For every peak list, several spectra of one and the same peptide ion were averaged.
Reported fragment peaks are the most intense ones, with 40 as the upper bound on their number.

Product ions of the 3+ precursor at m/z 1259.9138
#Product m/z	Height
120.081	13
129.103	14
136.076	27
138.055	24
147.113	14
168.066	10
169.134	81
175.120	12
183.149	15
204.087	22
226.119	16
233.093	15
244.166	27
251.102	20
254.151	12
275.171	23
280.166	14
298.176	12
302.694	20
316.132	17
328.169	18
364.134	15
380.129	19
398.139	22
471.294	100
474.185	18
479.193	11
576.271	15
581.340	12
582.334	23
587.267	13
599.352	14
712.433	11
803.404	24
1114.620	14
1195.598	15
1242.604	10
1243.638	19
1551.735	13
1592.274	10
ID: YSM(+15.99)PVPMMN(+0.98)IIN(+0.98)GGEHADNNVDIQEFMIQPVGAK (confidence 30%) / YSM(+15.99)PVPMMN(+0.98)IINGGEHADNN(+0.98)VDIQEFMIQPVGAK (confidence 5%) / YSM(+15.99)PVPMMN(+0.98)IINGGEHADN(+0.98)NVDIQEFMIQPVGAK (confidence 5%) / YSM(+15.99)PVPMMNIIN(+0.98)GGEHADNN(+0.98)VDIQEFMIQPVGAK (confidence 5%) / none of these (confidence 55%)
What each peak is for the first candidate:
- 120.081: imm. F
- 129.103: y1-H2O
- 136.076: imm. Y
- 147.113: y1
- 226.119: internal QP
- 233.093: b2-H2O
- 251.102: b2
- 254.151: internal PVG
- 275.171: y3
- 328.169: internal VPM
- 380.129: b3-H2O
- 398.139: b3
- 471.294: y5
- 599.352: y6
- 712.433: y7

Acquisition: Sample origin: Escherichia coli. For these spectra the fragmentation method was HCD.